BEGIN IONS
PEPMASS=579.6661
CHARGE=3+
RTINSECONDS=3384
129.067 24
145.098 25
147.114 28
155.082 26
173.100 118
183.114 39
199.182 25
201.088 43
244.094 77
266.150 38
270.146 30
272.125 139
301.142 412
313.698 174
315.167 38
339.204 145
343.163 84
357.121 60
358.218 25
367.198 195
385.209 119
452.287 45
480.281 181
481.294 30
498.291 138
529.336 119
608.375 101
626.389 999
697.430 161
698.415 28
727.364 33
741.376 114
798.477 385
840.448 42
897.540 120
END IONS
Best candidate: EAALIGADVVTAPPATLK (confident)
PTMs: none
Theoretical neutral mass: 1735.9720 Da
Share of listed intensity explained: 76%
Bond coverage: 11 of 17
Measured neutral mass: 1735.976 Da
Stretches of unproven order: E1-A2, G6-D8, P14-L17
Labelled peaks: {"y1": 147.11, "y5": 529.34, "y6": 626.39, "y6 2+": 313.70, "y7": 697.43, "y8": 798.48, "y9": 897.54, "b2": 201.09, "b3": 272.13, "b4": 385.21, "b5": 498.29, "b8": 741.38, "b9": 840.45, "y6-H2O": 608.38, "b4-H2O": 367.20, "b5-H2O": 480.28, "internal GA": 129.07, "internal GAD": 244.09, "internal APP": 266.15, "internal TAP": 270.15, "internal GADV": 343.16}

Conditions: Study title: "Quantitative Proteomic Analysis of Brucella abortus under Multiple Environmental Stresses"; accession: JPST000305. Organism of origin: Brucella abortus. Sample conditions: strain: 104-M; material: cells. Protease: trypsin. Instrument: Q Exactive.